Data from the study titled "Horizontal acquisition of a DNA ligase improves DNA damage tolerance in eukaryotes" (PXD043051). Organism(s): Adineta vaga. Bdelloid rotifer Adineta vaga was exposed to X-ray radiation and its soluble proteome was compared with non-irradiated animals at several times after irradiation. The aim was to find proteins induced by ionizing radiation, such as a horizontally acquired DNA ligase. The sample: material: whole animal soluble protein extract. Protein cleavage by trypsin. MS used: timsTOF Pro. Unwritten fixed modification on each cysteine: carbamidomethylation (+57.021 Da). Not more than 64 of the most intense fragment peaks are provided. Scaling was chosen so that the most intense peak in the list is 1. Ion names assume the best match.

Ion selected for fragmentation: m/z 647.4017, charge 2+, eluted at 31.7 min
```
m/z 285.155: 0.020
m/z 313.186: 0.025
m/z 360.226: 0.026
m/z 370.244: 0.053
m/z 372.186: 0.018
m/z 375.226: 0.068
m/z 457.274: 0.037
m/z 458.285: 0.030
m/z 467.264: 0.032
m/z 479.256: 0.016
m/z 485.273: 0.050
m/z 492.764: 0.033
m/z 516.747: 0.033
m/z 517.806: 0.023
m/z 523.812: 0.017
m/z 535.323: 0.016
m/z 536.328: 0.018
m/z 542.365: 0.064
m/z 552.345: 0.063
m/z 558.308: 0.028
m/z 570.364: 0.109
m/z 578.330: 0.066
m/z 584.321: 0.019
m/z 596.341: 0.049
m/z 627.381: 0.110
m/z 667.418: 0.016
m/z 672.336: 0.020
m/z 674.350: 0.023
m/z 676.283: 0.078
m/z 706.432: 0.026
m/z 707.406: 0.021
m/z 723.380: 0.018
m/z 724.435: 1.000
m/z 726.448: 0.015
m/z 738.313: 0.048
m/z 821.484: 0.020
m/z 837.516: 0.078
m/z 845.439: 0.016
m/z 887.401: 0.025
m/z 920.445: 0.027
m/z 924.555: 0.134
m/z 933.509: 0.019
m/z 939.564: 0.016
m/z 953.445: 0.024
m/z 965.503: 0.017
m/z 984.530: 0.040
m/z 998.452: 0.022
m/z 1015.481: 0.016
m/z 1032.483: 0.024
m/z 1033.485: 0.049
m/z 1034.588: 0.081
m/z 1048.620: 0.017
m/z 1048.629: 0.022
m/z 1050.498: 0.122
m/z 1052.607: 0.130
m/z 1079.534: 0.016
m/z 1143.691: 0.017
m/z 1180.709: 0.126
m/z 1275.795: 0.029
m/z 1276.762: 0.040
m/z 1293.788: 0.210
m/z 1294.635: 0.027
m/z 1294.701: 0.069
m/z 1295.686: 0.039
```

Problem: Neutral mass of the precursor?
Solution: 1292.789 Da, which is the difference m/z − 1.00728 multiplied by 2.

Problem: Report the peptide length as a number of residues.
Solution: 12 residues in total.

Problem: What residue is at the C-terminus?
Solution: K, that is, lysine.

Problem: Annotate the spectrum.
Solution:
y3 +NVK 360.226
y6 +PGL 627.381
y7 +P 724.435
y8 +L 837.516
y9 +S 924.555
y10 +Q 1052.607
y11 +K 1180.709
b3 +LKQ 370.244
b4 +S 457.274
b5 +L 570.364
b6 +P 667.418
b8 +PG 821.484
b10 +LN 1048.620
y7-NH3 707.406
y10-H2O 1034.588
y10-H2O^2 517.806
b5-H2O 552.345
a5 542.365
p 1293.788
GLN internal 285.155
PPGLNV internal 578.330

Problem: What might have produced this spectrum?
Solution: LKQSLPPGLNVK
Reliability: very high

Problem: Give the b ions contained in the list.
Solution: b3, b4, b5, b6, b8 and b10.

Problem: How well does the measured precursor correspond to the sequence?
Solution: m/z calculated: 647.3981. Resulting error: +5.6 ppm.

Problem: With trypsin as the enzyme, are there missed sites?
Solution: 1, on the C-terminal side of K2.

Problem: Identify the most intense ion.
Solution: For m/z 724.435, the assignment is y7: the last 7 residues (PPGLNVK), charge 1+.